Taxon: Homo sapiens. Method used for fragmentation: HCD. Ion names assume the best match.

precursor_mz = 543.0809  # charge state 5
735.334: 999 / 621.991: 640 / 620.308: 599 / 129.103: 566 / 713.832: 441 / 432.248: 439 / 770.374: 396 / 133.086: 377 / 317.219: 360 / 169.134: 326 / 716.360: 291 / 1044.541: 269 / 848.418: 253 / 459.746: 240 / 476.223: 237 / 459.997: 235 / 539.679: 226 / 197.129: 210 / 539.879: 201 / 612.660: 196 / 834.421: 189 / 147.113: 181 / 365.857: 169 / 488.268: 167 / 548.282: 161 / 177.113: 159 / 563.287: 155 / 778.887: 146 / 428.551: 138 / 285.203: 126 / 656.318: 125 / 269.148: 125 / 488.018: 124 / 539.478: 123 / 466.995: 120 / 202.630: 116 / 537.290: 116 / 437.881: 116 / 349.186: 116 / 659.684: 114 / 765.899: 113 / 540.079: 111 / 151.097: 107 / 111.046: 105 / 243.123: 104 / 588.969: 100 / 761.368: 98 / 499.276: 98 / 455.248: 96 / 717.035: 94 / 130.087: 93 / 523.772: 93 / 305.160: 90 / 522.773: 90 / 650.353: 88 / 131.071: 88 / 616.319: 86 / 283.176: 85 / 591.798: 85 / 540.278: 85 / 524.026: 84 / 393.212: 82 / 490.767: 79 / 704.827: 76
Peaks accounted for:
- y1 +K, 147.113
- y3 +GI, 317.219
- y4 +D, 432.248
- y5 +M, 563.287
- y6 +G, 620.308
- y7 +D, 735.334
- y8 +I, 848.418
- y10 +PV, 1044.541
- y10(2+), 522.773
- b2 +RK, 285.203
- b4 +HD, 537.290
- b4(2+), 269.148
- b8(2+), 490.767
- b9(2+) +D, 548.282
- b9(3+), 365.857
- b10(2+) +S, 591.798
- b11(2+) +E, 656.318
- b11(3+), 437.881
- b12(2+) +D, 713.832
- b12(3+), 476.223
- b13(2+) +L, 770.374
- b14(2+) +K, 834.421
- b15(3+) +P, 588.969
- b16(3+) +V, 621.991
- b17(3+) +I, 659.684
- b19(3+) +DG, 717.035
- y1-18, 129.103
- y1-17, 130.087
- b3-18(2+), 202.630
- b12-18(2+), 704.827
- b13-18(2+), 761.368
- precursor-18(5+), 539.478
- precursor-17(5+), 539.679
- internal PV-28, 169.134
- internal PV, 197.129
- precursor-17(5+)+i, 539.879
- precursor-17(5+)+2i, 540.079
- precursor-17(5+)+3i, 540.278
Likeliest peptide: RKHDSIKDDSEDLKPVIDGMDGIK
Assignment confidence: secure
Modified residues: none
Intensity explained: 71%
Source protein: Protein kinase C zeta type (PRKCZ, Q05513)
Position in protein: 219-242
Organism: Homo sapiens
Observed mass: 2710.368 Da
Order not fixed by the main ion series: R1-K2, H3-D4, S5-D8, G22-I23